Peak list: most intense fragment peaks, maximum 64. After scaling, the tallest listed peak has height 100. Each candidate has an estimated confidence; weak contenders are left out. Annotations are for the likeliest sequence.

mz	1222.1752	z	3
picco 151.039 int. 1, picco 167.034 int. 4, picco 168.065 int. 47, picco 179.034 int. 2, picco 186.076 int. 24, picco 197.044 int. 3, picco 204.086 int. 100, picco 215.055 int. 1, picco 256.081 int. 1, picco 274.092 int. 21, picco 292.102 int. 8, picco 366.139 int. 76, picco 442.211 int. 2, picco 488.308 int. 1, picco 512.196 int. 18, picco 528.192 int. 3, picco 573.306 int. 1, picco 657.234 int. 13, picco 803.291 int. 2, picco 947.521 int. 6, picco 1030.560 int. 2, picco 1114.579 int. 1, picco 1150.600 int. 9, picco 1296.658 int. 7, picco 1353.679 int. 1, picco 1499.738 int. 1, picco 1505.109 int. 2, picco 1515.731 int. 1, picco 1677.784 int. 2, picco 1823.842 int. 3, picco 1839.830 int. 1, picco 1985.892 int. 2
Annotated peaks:
* 204.09 = ox HexNAc
* 366.14 = ox HexHexNAc
* 168.07 = ox HexNAc-2H2O
* 186.08 = ox HexNAc-H2O
* 274.09 = ox NeuAc-H2O
* 512.20 = ox HexHexNAcFuc
* 657.23 = ox HexHexNAcNeuAc
* 1150.60 = Y1+
* 292.10 = ox NeuAc
* 1296.66 = Y1+Fuc+
* 947.52 = Y0+
* 528.19 = ox Hex2HexNAc
* 442.21 = b4-H2O+
* 1677.78 = Y4+
* 573.31 = b5+
* 488.31 = y4+
* 1499.74 = Y2+Fuc+
* 1353.68 = Y2+
* 1839.83 = Y5+
* 1515.73 = Y3+
Peptide matches:
- N[Glycan:HexNAc5Hex6Fuc1NeuAc2]MTLLVEK selected as M+1: fairly confident
Explained intensity: 94% | Bonds covered: 2 of 7 | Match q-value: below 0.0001 | Neutral mass: 3663.504 Da (M+1 peak) | Order taken from the database: N1-L4, V6-K8

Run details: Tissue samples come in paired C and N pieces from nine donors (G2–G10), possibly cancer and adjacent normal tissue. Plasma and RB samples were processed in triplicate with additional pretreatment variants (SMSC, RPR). Protease for the digest: trypsin. Fragmentation used: HCD.